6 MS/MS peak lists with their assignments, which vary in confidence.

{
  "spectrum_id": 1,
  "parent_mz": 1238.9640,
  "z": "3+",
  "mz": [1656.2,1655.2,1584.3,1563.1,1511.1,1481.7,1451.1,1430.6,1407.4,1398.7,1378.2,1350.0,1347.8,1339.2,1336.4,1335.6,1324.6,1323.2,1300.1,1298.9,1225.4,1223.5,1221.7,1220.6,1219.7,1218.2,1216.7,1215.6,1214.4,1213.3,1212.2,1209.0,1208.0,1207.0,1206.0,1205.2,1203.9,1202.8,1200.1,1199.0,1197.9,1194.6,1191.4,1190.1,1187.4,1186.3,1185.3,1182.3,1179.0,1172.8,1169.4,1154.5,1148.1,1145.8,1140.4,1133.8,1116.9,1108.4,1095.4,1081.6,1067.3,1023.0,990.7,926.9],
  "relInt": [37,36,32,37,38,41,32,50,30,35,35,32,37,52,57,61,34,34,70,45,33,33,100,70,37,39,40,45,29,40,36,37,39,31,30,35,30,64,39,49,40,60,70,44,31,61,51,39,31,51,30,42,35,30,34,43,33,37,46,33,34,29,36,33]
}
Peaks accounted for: nothing assigned
Putative peptide: unknown
Measured neutral mass: 3713.870 Da

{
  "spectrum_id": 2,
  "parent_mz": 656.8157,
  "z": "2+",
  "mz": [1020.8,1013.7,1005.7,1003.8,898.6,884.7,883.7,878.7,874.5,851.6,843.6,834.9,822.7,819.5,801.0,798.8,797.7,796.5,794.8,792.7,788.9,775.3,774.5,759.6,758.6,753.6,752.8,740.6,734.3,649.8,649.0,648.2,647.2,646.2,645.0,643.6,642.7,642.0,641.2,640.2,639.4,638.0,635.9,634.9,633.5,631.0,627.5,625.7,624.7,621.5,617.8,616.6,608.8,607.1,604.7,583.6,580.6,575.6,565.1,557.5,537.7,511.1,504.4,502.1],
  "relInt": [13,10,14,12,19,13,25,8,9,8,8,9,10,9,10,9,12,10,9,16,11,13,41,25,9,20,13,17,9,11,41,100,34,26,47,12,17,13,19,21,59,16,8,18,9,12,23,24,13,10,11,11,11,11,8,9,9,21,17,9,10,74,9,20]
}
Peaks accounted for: 796.5 [y6+], 511.1 [y8++ +HS], 648.2 [parent-H2O++]
Putative peptide: YEHSEMLLYK (tentative, 60%)
Measured neutral mass: 1311.617 Da

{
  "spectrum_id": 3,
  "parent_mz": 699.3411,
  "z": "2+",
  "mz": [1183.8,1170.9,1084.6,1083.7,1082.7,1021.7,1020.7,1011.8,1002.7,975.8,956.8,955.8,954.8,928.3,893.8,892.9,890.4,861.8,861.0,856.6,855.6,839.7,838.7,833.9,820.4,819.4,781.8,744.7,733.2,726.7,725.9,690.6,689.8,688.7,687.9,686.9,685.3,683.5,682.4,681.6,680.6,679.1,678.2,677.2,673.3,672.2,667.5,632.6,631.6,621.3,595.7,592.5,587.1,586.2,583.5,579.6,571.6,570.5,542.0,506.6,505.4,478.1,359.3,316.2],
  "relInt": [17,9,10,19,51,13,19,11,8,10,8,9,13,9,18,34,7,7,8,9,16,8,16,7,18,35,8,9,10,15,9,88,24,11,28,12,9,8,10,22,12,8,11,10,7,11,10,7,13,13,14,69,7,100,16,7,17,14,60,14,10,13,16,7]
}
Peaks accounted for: nothing assigned
Putative peptide: no peptide assigned
Measured neutral mass: 1396.668 Da

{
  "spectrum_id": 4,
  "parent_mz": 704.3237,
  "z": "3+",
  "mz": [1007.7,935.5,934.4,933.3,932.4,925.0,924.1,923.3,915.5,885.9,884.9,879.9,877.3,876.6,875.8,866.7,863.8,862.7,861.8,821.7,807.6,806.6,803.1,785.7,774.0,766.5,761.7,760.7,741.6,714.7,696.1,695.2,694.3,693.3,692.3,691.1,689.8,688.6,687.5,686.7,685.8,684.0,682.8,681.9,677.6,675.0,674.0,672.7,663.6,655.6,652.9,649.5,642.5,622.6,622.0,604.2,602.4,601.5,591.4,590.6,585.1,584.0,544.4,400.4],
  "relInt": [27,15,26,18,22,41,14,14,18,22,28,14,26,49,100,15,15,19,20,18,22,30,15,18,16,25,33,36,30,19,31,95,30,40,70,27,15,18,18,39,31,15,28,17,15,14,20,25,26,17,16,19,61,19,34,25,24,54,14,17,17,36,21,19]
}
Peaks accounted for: nothing assigned
Putative peptide: not identified
Measured neutral mass: 2109.949 Da

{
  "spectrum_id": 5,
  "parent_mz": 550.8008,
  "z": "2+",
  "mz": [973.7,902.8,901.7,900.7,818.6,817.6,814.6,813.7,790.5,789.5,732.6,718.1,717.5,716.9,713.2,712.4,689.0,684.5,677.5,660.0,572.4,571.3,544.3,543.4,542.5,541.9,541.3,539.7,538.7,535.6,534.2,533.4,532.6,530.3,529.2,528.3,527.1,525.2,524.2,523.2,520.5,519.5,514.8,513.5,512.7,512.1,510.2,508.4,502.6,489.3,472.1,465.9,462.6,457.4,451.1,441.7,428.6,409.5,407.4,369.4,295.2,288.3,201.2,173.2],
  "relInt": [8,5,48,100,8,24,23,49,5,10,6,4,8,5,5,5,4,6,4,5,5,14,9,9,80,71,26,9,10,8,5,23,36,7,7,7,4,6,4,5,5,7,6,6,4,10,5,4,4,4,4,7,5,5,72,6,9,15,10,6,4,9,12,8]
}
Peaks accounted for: nothing assigned
Putative peptide: none found
Measured neutral mass: 1099.587 Da

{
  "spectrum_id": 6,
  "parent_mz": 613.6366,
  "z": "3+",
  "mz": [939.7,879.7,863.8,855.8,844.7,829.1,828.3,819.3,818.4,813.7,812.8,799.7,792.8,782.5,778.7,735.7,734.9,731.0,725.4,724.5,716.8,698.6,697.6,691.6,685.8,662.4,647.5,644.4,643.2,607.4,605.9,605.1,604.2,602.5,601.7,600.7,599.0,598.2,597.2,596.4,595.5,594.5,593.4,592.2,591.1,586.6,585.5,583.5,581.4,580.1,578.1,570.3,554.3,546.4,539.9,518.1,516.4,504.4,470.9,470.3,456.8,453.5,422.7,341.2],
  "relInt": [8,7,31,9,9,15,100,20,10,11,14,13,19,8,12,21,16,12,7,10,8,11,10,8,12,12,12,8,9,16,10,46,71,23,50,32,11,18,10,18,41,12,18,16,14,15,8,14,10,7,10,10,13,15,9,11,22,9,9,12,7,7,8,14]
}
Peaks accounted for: 422.7 [y7++], 585.5 [y10++ +HTS], 734.9 [y13++ +VIS], 828.3 [y15++ +AD], 863.8 [y16++ +A], 470.3 [b5+], 583.5 [b6+ +I], 600.7 [b12++], 782.5 [b15++ +SNY]
Putative peptide: LAADVISHTSFGSNYEK (fairly confident, 90%)
Formula: C81H123N21O28
Measured neutral mass: 1837.888 Da

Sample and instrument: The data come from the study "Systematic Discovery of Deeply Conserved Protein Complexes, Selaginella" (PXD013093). Sample source (organism): Selaginella moellendorffii. Enzyme: trypsin. Note that the instrument was Orbitrap Fusion Lumos. The fragment scans are low resolution (about ±0.5 m/z).